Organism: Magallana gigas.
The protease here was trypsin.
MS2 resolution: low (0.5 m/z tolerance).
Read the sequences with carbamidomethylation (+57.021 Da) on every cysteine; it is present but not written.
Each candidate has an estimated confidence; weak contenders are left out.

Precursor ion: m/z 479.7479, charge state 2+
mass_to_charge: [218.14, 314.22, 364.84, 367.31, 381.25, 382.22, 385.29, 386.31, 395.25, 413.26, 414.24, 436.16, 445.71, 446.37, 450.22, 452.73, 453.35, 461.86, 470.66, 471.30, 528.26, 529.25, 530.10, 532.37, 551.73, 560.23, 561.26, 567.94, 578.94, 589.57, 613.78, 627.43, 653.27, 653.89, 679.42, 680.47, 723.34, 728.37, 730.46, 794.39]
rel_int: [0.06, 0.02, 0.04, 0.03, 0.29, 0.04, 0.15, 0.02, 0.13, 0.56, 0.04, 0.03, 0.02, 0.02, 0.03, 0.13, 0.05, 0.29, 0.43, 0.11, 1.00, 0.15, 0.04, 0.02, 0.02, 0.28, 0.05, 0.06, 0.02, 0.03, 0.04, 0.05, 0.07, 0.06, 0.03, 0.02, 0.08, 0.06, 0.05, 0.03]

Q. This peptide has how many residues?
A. It contains 8 residues.

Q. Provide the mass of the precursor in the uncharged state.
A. Mass (neutral) 957.481 Da, computed as (m/z − 1.00728) × 2.

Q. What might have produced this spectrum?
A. ETTVFYAK
Assignment confidence: 99%

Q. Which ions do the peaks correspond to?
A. y4+ 528.26, b4-H2O+ 413.26, parent-H2O++ 470.66, y3+ 381.25, b5-H2O+ 560.23, y4+ 13C 529.25, b6-H2O+ 723.34, y2+ 218.14, y6+ 728.37, b5-H2O+ 13C 561.26, y5+ 627.43, b4-H2O+ 13C 414.24, y6++ 364.84, y3+ 13C 382.22, b7-H2O+ 794.39, b3-H2O+ 314.22

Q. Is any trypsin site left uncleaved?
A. Zero.